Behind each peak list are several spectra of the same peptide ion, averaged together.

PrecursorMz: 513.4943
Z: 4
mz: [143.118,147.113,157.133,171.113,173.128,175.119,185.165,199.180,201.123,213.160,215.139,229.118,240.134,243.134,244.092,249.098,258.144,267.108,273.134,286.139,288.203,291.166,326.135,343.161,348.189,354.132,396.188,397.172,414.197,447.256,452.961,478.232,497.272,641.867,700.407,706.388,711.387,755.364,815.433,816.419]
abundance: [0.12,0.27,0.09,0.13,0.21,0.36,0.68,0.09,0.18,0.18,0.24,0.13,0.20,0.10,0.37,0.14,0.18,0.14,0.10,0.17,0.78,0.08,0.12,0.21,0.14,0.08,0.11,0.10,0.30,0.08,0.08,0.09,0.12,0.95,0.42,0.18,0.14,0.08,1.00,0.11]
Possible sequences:
* IEHYHDWLRDAHAMEK (confidence 0.60)
* something else (confidence 0.40)
Explained peaks:
147.113,y1
215.139,a2
258.144,y2-H2O
243.134,b2
478.232,y4
452.961,y14^4

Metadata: Sample origin: Escherichia coli. The method of fragmentation was HCD.